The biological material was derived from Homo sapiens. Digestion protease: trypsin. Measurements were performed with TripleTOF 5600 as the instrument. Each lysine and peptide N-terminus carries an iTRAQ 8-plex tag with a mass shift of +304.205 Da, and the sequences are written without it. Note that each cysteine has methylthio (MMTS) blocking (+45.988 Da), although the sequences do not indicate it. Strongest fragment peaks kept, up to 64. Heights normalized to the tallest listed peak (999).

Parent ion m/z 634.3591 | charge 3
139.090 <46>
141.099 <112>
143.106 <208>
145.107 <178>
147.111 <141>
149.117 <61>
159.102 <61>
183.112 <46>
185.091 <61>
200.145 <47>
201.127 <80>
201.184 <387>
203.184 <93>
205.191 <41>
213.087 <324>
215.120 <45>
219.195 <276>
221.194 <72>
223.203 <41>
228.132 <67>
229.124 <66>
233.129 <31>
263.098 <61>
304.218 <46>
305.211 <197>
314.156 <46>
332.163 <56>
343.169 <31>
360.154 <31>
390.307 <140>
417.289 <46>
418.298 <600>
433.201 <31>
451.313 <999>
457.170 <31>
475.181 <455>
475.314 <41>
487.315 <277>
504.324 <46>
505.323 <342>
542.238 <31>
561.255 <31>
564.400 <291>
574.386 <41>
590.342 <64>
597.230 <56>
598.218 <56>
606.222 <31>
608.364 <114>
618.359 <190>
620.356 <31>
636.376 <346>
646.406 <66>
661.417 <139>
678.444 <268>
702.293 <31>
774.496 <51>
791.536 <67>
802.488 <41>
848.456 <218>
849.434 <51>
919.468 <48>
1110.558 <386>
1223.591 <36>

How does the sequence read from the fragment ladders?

Precursor m/z 634.3591 at 3+ works out to 1900.055 Da neutral mass.

y series, reading in from the C-terminus, initial value water plus a proton (19.018):
y1 451.313: +432.295 = K(+304.21)
y2 564.400: +113.087 = L/I
y3 678.444: +114.044 = N
y4 791.536: +113.092 = L/I
MH+ minus the last y ion: 1109.53 = residues not identified by this step

b ladder from the N-terminus, baseline proton = 1.007:
b1 418.298: +417.291 = L/I with the terminal +304.21
b2 505.323: +87.025 = S
b3 636.376: +131.053 = M
b5 848.456: +212.080 = possibly D + P
b7 1110.558: +262.102 = possibly D + F

Partial sequence: LSM(212.080 Da)(262.102 Da)LNLK. Each L may be isoleucine.

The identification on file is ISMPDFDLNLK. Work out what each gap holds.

- PD: calculated 212.080, observed 212.080
- FD: calculated 262.095, observed 262.102
Total: 1900.059 Da calculated, 1900.055 Da from the precursor.

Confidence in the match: 99%
Marked peaks: 185.091 is internal-PD-CO; 213.087 is internal-PD; 360.154 is internal-PDF; 390.307 is a1; 418.298 is b1; 451.313 is y1; 475.181 is internal-PDFD; 487.315 is b2-H2O; 505.323 is b2; 564.400 is y2; 608.364 is a3; 618.359 is b3-H2O; 636.376 is b3; 661.417 is y3-NH3; 678.444 is y3; 774.496 is y4-NH3; 791.536 is y4; 848.456 is b5; 1110.558 is b7